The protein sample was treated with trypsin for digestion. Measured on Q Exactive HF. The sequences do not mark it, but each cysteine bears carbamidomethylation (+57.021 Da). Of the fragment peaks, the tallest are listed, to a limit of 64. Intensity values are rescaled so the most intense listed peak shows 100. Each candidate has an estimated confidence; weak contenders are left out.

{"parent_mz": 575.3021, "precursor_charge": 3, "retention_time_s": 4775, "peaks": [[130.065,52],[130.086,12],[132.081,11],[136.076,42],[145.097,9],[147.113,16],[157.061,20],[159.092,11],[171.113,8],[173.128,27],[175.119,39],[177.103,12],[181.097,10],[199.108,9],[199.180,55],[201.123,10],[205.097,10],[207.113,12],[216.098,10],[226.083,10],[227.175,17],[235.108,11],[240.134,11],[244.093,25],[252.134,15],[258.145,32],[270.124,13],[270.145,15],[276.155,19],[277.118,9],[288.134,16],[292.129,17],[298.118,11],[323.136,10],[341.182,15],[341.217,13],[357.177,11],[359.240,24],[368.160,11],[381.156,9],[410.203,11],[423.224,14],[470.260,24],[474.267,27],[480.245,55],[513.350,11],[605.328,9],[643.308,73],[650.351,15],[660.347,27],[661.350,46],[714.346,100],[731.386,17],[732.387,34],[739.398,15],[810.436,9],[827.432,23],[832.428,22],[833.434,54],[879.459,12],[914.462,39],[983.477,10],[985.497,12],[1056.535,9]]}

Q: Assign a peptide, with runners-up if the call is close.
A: IINEPTAASLAYGFEK, probability 0.99

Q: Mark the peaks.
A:
* 130.086 = y1-NH3
* 136.076 = immonium Y
* 147.113 = y1
* 171.113 = PT-CO internal
* 173.128 = SL-CO internal
* 177.103 = GF-CO internal
* 181.097 = PT-H2O internal
* 199.108 = PT internal
* 199.180 = a2
* 201.123 = SL internal
* 205.097 = GF internal
* 207.113 = AY-CO internal
* 216.098 = NE-CO internal
* 226.083 = NE-H2O internal
* 227.175 = b2
* 235.108 = AY internal
* 244.093 = NE internal
* 252.134 = PTA-H2O internal
* 258.145 = y2-H2O
* 270.145 = PTA internal
* 276.155 = y2
* 277.118 = FE internal
* 292.129 = AYG internal
* 341.182 = PTAA internal
* 341.217 = b3
* 357.177 = INE internal
* 368.160 = YGF internal
* 423.224 = y3
* 470.260 = b4
* 480.245 = y4
* 643.308 = y5
* 650.351 = b6-H2O
* 714.346 = y6
* 739.398 = b7
* 810.436 = b8
* 827.432 = y7
* 879.459 = b9-H2O
* 914.462 = y8
* 985.497 = y9
* 1056.535 = y10
Probable second peptide in the scan: EWTAWDIAR [z=2] - y1 175.119, y3 359.240, y4 474.267, y5 660.347, y6 731.386, y7 832.428